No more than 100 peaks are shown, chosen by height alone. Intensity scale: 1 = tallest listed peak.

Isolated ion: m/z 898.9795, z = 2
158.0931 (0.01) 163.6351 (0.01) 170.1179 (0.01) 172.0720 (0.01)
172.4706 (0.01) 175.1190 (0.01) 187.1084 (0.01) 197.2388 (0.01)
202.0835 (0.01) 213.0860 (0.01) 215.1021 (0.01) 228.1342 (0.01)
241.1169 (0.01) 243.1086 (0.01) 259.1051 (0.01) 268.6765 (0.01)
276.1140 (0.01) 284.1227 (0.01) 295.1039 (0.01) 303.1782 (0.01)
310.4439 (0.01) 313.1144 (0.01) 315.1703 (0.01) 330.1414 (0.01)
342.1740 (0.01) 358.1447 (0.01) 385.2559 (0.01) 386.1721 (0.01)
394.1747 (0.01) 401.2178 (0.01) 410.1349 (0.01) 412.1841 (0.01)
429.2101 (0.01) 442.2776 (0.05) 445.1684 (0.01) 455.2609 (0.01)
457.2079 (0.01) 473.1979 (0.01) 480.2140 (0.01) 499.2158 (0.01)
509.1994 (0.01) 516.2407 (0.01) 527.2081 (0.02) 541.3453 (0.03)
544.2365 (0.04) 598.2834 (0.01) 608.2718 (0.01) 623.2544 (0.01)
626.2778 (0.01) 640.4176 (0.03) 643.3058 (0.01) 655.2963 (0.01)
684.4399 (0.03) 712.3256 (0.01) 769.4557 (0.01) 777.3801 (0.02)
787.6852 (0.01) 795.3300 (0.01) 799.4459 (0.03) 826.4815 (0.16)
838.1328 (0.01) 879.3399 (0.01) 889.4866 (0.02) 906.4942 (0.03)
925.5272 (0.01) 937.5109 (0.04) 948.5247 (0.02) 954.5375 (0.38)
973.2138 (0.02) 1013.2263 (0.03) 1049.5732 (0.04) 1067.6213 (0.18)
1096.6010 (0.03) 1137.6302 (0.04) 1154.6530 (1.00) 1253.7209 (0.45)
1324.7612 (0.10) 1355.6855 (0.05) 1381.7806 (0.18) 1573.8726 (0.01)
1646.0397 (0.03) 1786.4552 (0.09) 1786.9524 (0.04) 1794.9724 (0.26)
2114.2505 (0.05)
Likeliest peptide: DVSNGAVSIQGEVVGPLR, confident
Modifications: none; Monoisotopic mass: 1795.9428 Da; Precursor mass error: +0.9 ppm; Source protein: Peptidase M6-like domain-containing protein (LOC112292752, A9TDY7); Position in protein: 130-147; Residues the ladder does not order: D1-V2, S3-N4, P16-L17
Matched peaks: 158.0931 y1-NH3+, 172.0720 int(NG), 175.1190 y1+, 187.1084 a2+, 202.0835 int(SN), 215.1021 b2+, 228.1342 int(GAV), 243.1086 int(NGA), 259.1051 int(SNG), 284.1227 b3-H2O+, 330.1414 int(SNGA), 385.2559 y3+, 442.2776 y4+, 473.1979 b5+, 516.2407 a6+, 527.2081 b6-NH3+, 541.3453 y5+, 544.2365 b6+, 626.2778 b7-NH3+, 640.4176 y6+, 643.3058 b7+, 712.3256 b8-H2O+, 769.4557 y7+, 826.4815 y8+, 937.5109 y9-NH3+, 954.5375 y9+, 1067.6213 y10+, 1137.6302 y11-NH3+, 1154.6530 y11+, 1253.7209 y12+, 1324.7612 y13+, 1355.6855 b14+, 1381.7806 y14+

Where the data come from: The sample originates from Physcomitrium patens. Cleavage enzyme: trypsin. The instrument in this experiment was LTQ Orbitrap Velos.